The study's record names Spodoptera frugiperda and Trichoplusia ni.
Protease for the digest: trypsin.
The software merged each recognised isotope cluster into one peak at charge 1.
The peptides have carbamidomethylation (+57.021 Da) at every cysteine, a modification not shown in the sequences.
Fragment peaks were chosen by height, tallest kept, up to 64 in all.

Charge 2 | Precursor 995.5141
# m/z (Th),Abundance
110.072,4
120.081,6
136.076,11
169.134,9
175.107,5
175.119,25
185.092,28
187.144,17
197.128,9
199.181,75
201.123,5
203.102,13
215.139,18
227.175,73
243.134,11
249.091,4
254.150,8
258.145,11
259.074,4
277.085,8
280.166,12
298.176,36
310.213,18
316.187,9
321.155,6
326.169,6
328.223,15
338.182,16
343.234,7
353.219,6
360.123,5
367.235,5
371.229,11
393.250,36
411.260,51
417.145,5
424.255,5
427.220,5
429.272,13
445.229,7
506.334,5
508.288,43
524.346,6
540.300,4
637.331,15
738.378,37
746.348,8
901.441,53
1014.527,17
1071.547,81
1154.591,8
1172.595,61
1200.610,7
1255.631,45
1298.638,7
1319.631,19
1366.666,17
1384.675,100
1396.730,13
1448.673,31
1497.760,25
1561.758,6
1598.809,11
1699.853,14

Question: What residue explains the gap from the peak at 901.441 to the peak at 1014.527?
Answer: A residue mass of 113.084, that of leucine or isoleucine (L/I), matches the observed gap of 113.086.

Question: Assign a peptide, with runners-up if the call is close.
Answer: LITTIEM(+15.99)TGLYTEGLYR
Match confidence: 99%
Alternative assignments: n/a

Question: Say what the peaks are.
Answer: {"immonium Y": 136.076, "int. TT-CO": 175.107, "y1": 175.119, "int. TT-H2O": 185.092, "int. IT-CO": 187.144, "int. IT-H2O": 197.128, "a2": 199.181, "int. TT": 203.102, "int. IT": 215.139, "b2": 227.175, "int. IE": 243.134, "int. M(+15.99)T": 249.091, "int. EM(+15.99)-H2O": 259.074, "int. EM(+15.99)": 277.085, "int. ITT-H2O": 298.176, "b3-H2O": 310.213, "int. ITT": 316.187, "y2-NH3": 321.155, "b3": 328.223, "y2": 338.182, "b4-H2O": 411.260, "b4": 429.272, "int. TTIE": 445.229, "y4": 508.288, "b5-H2O": 524.346, "y5": 637.331, "y6": 738.378, "y7": 901.441, "y8": 1014.527, "y9": 1071.547, "y10-H2O": 1154.591, "y10": 1172.595, "y11-CH4SO": 1255.631, "y11": 1319.631, "y12-CH4SO": 1384.675, "y12": 1448.673, "y13-CH4SO": 1497.760, "y13": 1561.758, "y14-CH4SO": 1598.809, "y15-CH4SO": 1699.853}

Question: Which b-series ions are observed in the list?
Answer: b2, b3 and b4.

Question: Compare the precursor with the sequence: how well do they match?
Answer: The m/z should be 995.5137 in theory, so the error is +0.4 ppm.

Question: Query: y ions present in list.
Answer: y1, y2, y4, y5, y6, y7, y8, y9, y10, y11, y12 and y13.